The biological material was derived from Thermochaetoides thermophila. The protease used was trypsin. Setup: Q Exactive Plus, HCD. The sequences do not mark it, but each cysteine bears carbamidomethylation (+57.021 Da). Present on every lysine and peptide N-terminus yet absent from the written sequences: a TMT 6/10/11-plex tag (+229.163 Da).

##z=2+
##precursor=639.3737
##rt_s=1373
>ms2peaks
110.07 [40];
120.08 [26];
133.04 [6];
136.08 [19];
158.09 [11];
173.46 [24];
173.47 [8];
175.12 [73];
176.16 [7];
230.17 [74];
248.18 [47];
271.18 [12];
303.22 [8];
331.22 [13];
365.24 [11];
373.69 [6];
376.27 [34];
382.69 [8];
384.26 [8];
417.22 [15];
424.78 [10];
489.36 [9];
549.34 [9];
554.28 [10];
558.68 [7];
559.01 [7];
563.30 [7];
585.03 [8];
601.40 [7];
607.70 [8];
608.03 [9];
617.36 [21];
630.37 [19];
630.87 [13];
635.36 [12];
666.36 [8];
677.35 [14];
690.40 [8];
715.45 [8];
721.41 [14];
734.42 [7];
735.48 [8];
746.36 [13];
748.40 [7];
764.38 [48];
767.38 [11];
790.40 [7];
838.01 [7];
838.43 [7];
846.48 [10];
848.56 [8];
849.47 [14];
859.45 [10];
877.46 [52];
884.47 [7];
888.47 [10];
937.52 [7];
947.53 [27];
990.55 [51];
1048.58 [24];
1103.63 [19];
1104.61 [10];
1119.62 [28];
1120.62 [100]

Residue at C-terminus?
It is arginine (R).

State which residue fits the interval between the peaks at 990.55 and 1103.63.
The gap is 113.08, which matches leucine or isoleucine (L/I), residue mass 113.08.

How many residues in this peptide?
9 amino acid residues.

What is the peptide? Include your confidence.
TTMNSILLR
Confidence in the match: 99%
Runners-up: none in contention

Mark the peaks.
158.09 y(1)-NH3; 175.12 y(1); 230.17 cleaved tag; 271.18 y(2)-NH3; 303.22 a(1); 331.22 b(1); 384.26 y(3)-NH3; 563.30 b(3); 601.40 y(5); 630.37 p-H2O 2+; 630.87 p-NH3 2+; 677.35 b(4); 715.45 y(6); 746.36 b(5)-H2O; 764.38 b(5); 846.48 y(7); 849.47 a(6); 859.45 b(6)-H2O; 877.46 b(6); 947.53 y(8); 990.55 b(7); 1103.63 b(8)

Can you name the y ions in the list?
y1, y5, y6, y7 and y8.

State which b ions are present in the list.
b1, b3, b4, b5, b6, b7 and b8.

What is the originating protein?
asparagine--tRNA ligase (CTHT_0017050, G0S2F5, Chaetomium thermophilum), residues 153 to 161.